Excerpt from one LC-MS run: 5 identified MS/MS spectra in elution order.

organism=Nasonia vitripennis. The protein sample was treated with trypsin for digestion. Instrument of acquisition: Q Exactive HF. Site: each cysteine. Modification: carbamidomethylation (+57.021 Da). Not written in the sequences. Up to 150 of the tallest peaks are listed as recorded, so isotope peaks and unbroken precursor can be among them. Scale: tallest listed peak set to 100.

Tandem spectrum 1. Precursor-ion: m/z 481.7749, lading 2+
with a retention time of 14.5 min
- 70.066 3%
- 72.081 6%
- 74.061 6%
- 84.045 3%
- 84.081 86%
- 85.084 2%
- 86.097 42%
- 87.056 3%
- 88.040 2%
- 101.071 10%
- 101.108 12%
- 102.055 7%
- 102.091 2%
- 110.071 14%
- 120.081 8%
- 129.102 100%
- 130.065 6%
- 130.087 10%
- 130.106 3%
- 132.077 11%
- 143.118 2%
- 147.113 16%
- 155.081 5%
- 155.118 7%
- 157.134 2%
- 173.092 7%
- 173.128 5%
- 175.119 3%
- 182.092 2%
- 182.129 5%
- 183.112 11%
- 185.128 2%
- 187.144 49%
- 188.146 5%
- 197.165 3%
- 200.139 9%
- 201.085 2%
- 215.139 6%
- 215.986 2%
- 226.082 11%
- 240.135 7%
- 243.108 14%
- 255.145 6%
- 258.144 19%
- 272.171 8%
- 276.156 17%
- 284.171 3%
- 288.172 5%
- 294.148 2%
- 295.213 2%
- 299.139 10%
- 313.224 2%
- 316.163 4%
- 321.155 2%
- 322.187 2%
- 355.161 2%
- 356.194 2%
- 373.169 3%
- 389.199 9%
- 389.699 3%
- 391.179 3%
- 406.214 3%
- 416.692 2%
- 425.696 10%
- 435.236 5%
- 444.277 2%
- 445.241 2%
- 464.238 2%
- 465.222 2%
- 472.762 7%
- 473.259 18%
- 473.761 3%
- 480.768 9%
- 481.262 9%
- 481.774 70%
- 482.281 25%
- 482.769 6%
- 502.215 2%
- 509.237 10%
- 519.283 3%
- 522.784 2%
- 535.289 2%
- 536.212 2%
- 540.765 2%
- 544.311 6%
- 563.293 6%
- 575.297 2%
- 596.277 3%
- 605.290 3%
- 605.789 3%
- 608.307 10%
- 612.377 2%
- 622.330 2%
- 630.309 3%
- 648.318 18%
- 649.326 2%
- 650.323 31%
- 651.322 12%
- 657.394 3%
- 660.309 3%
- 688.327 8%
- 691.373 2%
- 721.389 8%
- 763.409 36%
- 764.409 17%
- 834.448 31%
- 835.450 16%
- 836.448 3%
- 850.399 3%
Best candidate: KALSQYPR (prob. 0.99)
PTMs: none
Elemental formula: C43H71N13O12
Protein: Uncharacterized protein (A0A7M7Q3P4)
Observed mass: 961.535 Da
Explained peaks:
70.07	immonium P
84.05	immonium Q-NH3
84.08	immonium K-NH3
85.08	immonium K-NH3 isotope
86.10	immonium L/I
101.07	immonium Q
101.11	a1
175.12	y1
182.13	b2-H2O
183.11	b2-NH3
200.14	b2
255.15	y2-NH3
272.17	y2
295.21	b3-H2O
313.22	b3
435.24	y3
472.76	p-H2O^2
473.26	p-NH3^2
473.76	p-NH3^2 isotope
481.77	p^2
563.29	y4
650.32	y5
651.32	y5 isotope
691.37	b6
763.41	y6
764.41	y6 isotope
834.45	y7
835.45	y7 isotope
836.45	y7 2nd isotope
Likely also present: NQLVTNM[Oxidation]K, 2+, precursor 482.25. Ions: y1 147.11, b2 243.11, y2 294.15, b3 356.19, y4 509.24, y5 608.31, y6 721.39

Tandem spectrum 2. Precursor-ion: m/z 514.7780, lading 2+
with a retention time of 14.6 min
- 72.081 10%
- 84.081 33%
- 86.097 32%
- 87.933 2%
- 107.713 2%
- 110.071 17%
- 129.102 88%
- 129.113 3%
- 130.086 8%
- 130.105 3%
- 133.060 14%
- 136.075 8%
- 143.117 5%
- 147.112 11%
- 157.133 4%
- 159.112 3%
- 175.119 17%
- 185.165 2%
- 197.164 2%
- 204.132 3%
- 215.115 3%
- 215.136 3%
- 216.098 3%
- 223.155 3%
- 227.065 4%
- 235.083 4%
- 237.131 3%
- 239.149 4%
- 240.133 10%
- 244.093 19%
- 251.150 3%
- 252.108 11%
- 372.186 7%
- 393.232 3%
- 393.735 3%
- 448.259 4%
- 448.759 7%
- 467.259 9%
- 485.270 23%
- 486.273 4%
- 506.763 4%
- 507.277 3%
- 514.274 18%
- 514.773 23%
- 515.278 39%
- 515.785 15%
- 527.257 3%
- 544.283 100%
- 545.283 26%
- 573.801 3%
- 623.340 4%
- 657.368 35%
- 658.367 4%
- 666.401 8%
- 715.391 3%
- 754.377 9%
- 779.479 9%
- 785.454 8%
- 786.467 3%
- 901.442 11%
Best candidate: DQKLPSANR (prob. 0.99)
PTMs: none
Elemental formula: C42H73N15O15
Protein: Bifunctional glutamate/proline--tRNA ligase (A0A7M7QFY7)
Observed mass: 1027.541 Da
Explained peaks:
84.08	immonium K-NH3
86.10	immonium L/I
129.11	immonium R
175.12	y1
215.12	y4-H2O^2
216.10	a2
227.07	b2-NH3
244.09	b2
372.19	b3
393.23	y7^2
393.74	y7^2 isotope
448.26	y8-H2O^2
448.76	y8-NH3^2
467.26	b4-H2O
485.27	b4
486.27	b4 isotope
514.77	p^2
527.26	y5-NH3
544.28	y5
545.28	y5 isotope
657.37	y6
658.37	y6 isotope
785.45	y7

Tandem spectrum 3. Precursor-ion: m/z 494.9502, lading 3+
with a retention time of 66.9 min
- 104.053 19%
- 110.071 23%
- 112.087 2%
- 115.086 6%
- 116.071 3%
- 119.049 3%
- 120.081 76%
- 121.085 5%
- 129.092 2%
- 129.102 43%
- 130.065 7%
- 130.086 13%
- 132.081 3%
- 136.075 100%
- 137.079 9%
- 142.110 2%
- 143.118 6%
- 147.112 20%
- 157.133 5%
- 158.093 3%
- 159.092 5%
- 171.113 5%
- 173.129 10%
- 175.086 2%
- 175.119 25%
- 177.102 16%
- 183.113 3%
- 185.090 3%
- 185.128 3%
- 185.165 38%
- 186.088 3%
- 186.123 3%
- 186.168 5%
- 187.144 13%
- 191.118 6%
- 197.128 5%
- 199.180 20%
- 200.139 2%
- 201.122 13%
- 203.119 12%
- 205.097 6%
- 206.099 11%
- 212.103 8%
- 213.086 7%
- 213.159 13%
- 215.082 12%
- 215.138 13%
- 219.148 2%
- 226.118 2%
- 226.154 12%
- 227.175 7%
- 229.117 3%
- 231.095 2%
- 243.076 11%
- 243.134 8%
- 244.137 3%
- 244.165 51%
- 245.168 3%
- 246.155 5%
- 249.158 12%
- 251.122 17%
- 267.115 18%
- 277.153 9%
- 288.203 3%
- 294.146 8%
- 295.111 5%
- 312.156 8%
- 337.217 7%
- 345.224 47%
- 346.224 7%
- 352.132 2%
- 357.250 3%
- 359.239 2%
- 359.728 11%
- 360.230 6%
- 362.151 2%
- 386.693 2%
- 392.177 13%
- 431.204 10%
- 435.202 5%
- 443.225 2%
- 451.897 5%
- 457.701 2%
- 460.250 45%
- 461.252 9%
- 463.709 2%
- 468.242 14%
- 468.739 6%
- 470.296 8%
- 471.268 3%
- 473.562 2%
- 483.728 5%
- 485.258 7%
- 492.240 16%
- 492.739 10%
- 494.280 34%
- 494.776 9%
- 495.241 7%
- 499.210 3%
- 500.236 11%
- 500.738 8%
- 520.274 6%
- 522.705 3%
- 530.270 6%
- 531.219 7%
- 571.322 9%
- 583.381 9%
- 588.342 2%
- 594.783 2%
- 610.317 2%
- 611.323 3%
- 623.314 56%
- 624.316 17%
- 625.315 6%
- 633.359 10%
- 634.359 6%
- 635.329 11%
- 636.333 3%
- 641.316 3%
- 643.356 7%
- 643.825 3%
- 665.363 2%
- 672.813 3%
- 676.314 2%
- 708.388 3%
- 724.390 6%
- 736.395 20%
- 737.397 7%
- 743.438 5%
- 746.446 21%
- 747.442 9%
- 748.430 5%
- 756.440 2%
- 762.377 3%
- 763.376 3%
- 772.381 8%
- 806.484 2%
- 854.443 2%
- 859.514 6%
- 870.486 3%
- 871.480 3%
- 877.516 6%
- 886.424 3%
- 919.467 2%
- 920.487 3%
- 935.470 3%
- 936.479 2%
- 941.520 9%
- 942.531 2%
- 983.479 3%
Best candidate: VLETVANLLVHM[Oxidation]K (prob. 0.90)
PTMs: oxidation on M12
Elemental formula: C66H115N17O19S
Observed mass: 1481.829 Da
Explained peaks:
104.05	immonium M
110.07	immonium H
129.10	y1-H2O
130.09	y1-NH3
147.11	y1
185.17	a2
186.17	a2 isotope
213.16	b2
294.15	y2
431.20	y3
471.27	y8^2
530.27	y4
571.32	y10^2
643.36	y5
756.44	y6
806.48	y7-CH4SO
870.49	y7
941.52	y8
942.53	y8 isotope
Likely also present: LLKDIYLYDGLR, 3+, precursor 494.62. Ions: y1 175.12, b2 227.18, y2 288.20, y3 345.22, y4 460.25, b4 470.30, b5 583.38, y5 623.31, y6 736.40, b6 746.45

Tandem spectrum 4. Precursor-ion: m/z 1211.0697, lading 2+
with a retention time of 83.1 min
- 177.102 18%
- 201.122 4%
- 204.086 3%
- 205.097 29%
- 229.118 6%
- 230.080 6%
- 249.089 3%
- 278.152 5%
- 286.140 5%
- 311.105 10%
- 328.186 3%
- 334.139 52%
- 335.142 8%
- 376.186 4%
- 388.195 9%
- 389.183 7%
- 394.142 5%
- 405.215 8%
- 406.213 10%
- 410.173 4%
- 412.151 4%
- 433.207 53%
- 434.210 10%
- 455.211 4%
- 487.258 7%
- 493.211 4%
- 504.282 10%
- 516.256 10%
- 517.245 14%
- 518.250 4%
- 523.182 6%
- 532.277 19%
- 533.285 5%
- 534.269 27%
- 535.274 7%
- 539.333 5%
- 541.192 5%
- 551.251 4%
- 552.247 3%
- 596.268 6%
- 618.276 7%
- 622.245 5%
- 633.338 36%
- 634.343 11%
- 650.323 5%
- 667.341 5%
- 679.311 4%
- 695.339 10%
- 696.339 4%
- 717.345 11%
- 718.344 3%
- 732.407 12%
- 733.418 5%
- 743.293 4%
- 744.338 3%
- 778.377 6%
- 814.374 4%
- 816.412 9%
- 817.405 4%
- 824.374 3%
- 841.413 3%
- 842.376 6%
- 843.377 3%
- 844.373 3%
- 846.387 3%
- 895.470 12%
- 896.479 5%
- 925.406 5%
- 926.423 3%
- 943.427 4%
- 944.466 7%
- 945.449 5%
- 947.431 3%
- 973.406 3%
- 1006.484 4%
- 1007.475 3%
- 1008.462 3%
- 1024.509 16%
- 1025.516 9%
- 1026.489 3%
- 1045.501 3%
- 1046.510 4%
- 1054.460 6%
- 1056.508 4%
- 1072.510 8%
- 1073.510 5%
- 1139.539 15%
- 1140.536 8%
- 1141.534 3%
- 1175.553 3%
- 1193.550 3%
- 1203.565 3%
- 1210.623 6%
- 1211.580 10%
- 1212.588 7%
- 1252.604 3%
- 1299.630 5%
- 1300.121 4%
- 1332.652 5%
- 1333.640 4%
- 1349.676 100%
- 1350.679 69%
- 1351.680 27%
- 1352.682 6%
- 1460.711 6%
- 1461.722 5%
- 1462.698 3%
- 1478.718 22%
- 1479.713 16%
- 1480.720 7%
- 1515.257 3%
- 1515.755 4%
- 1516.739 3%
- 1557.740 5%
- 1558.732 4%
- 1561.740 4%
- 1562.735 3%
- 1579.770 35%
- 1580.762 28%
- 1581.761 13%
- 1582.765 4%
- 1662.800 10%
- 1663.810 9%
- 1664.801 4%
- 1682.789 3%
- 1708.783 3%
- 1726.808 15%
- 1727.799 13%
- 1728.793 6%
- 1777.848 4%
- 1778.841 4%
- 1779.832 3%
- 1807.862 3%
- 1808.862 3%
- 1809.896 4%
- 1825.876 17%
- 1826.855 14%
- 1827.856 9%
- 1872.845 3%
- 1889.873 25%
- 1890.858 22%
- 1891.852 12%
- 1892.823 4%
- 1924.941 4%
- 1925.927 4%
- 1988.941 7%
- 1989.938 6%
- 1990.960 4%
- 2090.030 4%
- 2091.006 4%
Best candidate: GFEVVYM[Oxidation]TEPIDEYVVQQMK (prob. 0.99)
PTMs: oxidation on M7
Elemental formula: C109H165N23O35S2
Protein: Heat shock protein 83 (A0A7M7GKI1)
Observed mass: 2420.125 Da
Explained peaks:
177.10	a2
201.12	internal-EV-CO
205.10	b2
229.12	internal-EV
249.09	internal-M[Oxidation]T
278.15	y2
311.11	internal-YM[Oxidation]
328.19	internal-EVV
334.14	b3
335.14	b3 isotope
376.19	internal-FEV
389.18	y3-NH3
394.14	internal-YM[Oxidation]T-H2O
405.22	a4
406.21	y3
410.17	internal-VYM[Oxidation]
412.15	internal-YM[Oxidation]T
433.21	b4
434.21	b4 isotope
455.21	internal-EPID
504.28	a5
516.26	y4-H2O
517.25	y4-NH3
518.25	y4-NH3 isotope
532.28	b5
534.27	y4
535.27	y4 isotope
618.28	internal-PIDEY
633.34	y5
634.34	y5 isotope
667.34	a6
695.34	b6
696.34	b6 isotope
717.35	internal-PIDEYV
718.34	internal-PIDEYV isotope
732.41	y6
778.38	b7-CH4SO
814.37	a7
824.37	b7-H2O
842.38	b7
843.38	b7 isotope
844.37	b7 2nd isotope
895.47	y7
896.48	y7 isotope
925.41	b8-H2O
943.43	b8
1007.48	y8-NH3
1008.46	b9-CH4SO
1024.51	y8
1025.52	y8 isotope
1054.46	b9-H2O
1139.54	y9
1140.54	y9 isotope
1141.53	y9 2nd isotope
1332.65	y11-NH3
1349.68	y11
1350.68	y11 isotope
1351.68	y11 2nd isotope
1352.68	y11 3rd isotope
1460.71	y12-H2O
1461.72	y12-H2O isotope
1478.72	y12
1479.71	y12 isotope
1480.72	y12 2nd isotope
1561.74	y13-H2O
1562.74	y13-H2O isotope
1579.77	y13
1580.76	y13 isotope
1581.76	y13 2nd isotope
1582.77	y13 3rd isotope
1662.80	y14-CH4SO
1663.81	y14-CH4SO isotope
1664.80	y14-CH4SO 2nd isotope
1708.78	y14-H2O
1726.81	y14
1727.80	y14 isotope
1728.79	y14 2nd isotope
1825.88	y15-CH4SO
1889.87	y15
1924.94	y16-CH4SO
1988.94	y16
1989.94	y16 isotope

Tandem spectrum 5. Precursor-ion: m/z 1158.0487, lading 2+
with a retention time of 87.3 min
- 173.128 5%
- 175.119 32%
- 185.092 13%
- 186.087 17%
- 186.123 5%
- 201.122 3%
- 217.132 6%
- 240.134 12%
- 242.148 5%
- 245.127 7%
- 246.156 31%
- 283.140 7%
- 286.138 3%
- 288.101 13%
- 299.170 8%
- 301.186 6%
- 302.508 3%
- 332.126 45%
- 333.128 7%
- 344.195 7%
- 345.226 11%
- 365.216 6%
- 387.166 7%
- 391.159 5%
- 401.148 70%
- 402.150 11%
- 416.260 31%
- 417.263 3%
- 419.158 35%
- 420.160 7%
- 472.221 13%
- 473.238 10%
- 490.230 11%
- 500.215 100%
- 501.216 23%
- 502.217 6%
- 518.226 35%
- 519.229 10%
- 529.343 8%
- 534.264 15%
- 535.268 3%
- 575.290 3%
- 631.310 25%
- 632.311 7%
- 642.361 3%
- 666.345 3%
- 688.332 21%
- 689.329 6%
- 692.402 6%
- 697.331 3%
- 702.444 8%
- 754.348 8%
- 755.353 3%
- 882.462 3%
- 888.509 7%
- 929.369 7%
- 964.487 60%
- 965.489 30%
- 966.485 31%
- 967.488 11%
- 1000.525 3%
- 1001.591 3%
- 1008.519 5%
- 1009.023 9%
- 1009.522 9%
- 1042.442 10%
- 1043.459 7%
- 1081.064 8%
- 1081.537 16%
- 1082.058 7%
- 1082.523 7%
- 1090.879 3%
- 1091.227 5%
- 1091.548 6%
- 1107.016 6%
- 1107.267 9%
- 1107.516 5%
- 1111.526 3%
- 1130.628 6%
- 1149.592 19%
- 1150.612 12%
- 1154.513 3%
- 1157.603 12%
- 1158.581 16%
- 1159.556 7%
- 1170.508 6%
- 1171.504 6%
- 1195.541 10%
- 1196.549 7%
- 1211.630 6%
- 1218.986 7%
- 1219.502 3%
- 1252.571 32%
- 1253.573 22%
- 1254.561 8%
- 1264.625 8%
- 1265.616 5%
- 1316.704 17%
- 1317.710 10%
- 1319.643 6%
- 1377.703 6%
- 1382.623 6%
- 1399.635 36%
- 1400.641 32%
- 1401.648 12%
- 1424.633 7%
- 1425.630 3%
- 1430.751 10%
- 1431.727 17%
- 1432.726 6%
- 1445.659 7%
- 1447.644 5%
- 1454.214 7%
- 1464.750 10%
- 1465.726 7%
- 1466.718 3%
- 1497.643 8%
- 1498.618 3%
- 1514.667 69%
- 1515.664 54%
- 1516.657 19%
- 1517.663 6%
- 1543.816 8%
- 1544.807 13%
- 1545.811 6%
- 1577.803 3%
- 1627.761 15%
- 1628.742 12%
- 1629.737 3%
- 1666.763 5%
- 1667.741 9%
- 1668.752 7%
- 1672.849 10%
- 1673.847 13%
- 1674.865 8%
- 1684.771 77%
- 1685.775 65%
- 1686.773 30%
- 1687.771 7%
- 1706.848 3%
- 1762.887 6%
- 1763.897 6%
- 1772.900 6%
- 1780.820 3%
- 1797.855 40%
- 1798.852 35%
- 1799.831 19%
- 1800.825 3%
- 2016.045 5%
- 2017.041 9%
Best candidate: [Acetyl]-AAM[Oxidation]SVIGIDFGNDNCYIAVAR (prob. 0.99)
PTMs: acetylation on the N-terminus and oxidation on M3
Elemental formula: C99H155N27O33S2
Observed mass: 2314.083 Da
Explained peaks:
175.12	y1
185.09	b2
242.15	internal-AVA
246.16	y2
286.14	internal-GID
332.13	b3
333.13	b3 isotope
345.23	y3
401.15	b4-H2O
402.15	b4-H2O isotope
416.26	y4
417.26	y4 isotope
419.16	b4
420.16	b4 isotope
490.23	a5
500.22	b5-H2O
501.22	b5-H2O isotope
502.22	b5-H2O 2nd isotope
518.23	b5
519.23	b5 isotope
529.34	y5
631.31	b6
632.31	b6 isotope
688.33	b7
689.33	b7 isotope
692.40	y6
966.49	y8
967.49	y8 isotope
1195.54	y10
1196.55	y10 isotope
1252.57	y11
1253.57	y11 isotope
1382.62	y12-NH3
1399.64	y12
1400.64	y12 isotope
1401.65	y12 2nd isotope
1497.64	y13-NH3
1514.67	y13
1515.66	y13 isotope
1516.66	y13 2nd isotope
1517.66	y13 3rd isotope
1627.76	y14
1666.76	y15-H2O
1667.74	y15-NH3
1668.75	y15-NH3 isotope
1684.77	y15
1685.78	y15 isotope
1686.77	y15 2nd isotope
1687.77	y15 3rd isotope
1780.82	y16-NH3
1797.86	y16
1798.85	y16 isotope